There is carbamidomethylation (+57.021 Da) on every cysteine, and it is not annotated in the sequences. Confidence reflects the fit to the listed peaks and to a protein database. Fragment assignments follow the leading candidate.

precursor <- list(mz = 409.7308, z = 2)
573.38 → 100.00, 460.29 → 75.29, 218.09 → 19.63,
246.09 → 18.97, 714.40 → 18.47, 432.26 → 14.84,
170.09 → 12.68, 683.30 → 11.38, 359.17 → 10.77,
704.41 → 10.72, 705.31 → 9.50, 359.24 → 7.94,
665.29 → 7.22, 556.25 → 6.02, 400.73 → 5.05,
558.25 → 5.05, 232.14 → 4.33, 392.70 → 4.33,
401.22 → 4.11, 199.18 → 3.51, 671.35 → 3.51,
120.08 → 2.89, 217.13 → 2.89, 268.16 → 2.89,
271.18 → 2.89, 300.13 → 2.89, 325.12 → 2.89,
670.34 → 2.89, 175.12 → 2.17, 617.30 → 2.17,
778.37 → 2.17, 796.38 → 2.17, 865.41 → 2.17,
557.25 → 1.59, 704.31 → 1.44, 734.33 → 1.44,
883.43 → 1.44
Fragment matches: y1+ 175.12 | y3+ 359.24 | y4+ 460.29 | y5+ 573.38 | y6+ 704.41 | b2+ 246.09 | b3+ 359.17 | y2-NH3+ 271.18 | a2+ 218.09 | prec-H2O++ 400.73 | prec-NH3++ 401.22
Call: NMITALR, confident
PTMs: none | Calculated monoisotopic mass: 817.4480 Da | Observed mass: 817.447 Da

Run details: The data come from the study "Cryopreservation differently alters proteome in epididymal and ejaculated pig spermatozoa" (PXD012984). The origin of the sample is Sus scrofa domesticus. Conditions of this sample: material: spermatozoa. The protease used was trypsin. Spectrometer: TripleTOF 5600.